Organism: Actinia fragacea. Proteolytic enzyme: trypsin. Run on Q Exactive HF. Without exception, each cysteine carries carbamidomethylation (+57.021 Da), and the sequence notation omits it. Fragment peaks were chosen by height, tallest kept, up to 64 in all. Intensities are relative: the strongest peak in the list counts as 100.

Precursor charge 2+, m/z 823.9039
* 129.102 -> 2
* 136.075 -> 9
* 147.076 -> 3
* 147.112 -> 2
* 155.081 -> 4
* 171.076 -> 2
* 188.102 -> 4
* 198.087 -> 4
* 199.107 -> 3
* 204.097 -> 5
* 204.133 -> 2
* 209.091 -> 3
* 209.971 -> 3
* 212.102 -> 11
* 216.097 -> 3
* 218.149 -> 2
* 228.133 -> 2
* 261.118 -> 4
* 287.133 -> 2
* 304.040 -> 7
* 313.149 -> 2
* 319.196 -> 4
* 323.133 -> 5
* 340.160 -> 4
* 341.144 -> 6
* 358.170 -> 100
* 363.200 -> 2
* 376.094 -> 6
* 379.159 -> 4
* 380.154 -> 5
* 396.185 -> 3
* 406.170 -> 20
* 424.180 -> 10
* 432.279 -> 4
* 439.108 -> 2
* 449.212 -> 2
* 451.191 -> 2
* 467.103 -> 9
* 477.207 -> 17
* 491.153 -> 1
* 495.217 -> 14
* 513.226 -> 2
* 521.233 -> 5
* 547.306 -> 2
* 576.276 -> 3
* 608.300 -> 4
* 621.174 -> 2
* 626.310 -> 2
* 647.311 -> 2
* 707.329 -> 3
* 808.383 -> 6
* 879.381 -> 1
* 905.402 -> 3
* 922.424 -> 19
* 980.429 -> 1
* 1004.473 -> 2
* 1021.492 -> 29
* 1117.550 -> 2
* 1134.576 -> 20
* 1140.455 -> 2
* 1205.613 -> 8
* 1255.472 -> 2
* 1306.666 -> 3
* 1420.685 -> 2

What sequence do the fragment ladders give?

The precursor ion (m/z 823.9039, charge 2+) has a neutral mass of 1645.793 Da.

y series from the C-terminal end, starting value H2O + H+ (19.018):
y1 147.112: +128.094 = K
y2 218.149: +71.037 = A
y3 319.196: +101.047 = T
y4 432.279: +113.083 = L/I
y5 547.306: +115.027 = D
y6 707.329: +160.023 = C(+57.02)
y7 808.383: +101.054 = T
y8 922.424: +114.041 = N
y9 1021.492: +99.068 = V
y10 1134.576: +113.084 = L/I
y11 1205.613: +71.037 = A
y12 1306.666: +101.053 = T
Last y ion to whole peptide (MH+): 340.13 = a gap, left open

b series, read from the N-terminus, beginning at a proton (1.007):
b? 341.144: +340.137 = a gap, left open
b? 513.226: +172.082 = a gap consistent with A + T
b? 626.310: +113.084 = L/I

So far the sequence reads [340.137]TALVNTCDLTAK, with masses in place of the unread parts. Mass does not tell L from I, so L stands for either.

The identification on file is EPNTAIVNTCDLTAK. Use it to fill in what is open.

- EPN: calculated 340.138, observed 340.137
Calculated mass 1645.798 Da; observed 1645.793 Da.

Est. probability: 99%
Assignments: 1021.492 y9; 1134.576 y10; 922.424 y8; 495.217 b5-H2O; 424.180 b4-H2O; 1205.613 y11; 808.383 y7; 341.144 b3; 323.133 b3-H2O; 608.300 b6-H2O; 319.196 y3; 432.279 y4; 209.091 b2-H2O; 199.107 a2; 707.329 y6; 905.402 y8-NH3; 396.185 y7-NH3 2+; 1306.666 y12; 547.306 y5; 218.149 y2; 1004.473 y9-NH3; 287.133 internal NTA; 147.112 y1; 626.310 b6; 129.102 y1-H2O; 513.226 b5; 313.149 a3; 1117.550 y10-NH3; 491.153 internal NTCD